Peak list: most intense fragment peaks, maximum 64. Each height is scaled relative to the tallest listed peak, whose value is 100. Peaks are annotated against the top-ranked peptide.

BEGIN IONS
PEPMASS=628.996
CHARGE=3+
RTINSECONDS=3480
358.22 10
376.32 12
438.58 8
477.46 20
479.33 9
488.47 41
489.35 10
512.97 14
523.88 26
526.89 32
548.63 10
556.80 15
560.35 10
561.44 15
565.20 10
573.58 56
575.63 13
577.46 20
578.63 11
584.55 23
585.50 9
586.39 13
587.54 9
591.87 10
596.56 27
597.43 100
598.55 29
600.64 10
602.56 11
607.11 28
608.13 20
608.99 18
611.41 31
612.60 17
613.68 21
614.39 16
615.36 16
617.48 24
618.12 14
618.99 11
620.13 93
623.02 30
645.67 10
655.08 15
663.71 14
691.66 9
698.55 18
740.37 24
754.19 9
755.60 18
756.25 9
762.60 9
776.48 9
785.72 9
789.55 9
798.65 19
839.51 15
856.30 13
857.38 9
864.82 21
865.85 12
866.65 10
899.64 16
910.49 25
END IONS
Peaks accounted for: 577.46 y5; 740.37 y6 +Y; 839.51 y7 +V; 910.49 y8 +A; 488.47 b7^2+; 523.88 b8^2+ +A; 573.58 b9^2+ +V; 655.08 b10^2+ +Y; 698.55 b11^2+ +S; 798.65 b13^2+ +EA; 623.02 precursor-H2O^3+
Proposed peptides: {"K[+229.1629]M[+15.9949]GVQSVAVYSEADR": 0.70, "[+229.1629]-KM[+15.9949]GVQSVAVYSEADR": 0.15}
Protein match: Methylcrotonoyl-CoA carboxylase subunit alpha, mitochondrial (Mccc1, Q99MR8); Protein's organism: Mus musculus

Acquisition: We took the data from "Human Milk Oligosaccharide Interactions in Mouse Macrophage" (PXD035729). The sample material stems from Mus musculus. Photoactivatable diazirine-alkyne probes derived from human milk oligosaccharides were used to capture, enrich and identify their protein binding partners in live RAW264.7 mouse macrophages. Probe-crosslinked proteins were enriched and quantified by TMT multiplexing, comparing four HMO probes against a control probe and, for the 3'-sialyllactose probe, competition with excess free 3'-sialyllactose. Protein digestion was performed with trypsin. MS/MS fragmentation: CID. Fragment masses are of low resolution, good to about 0.5 m/z.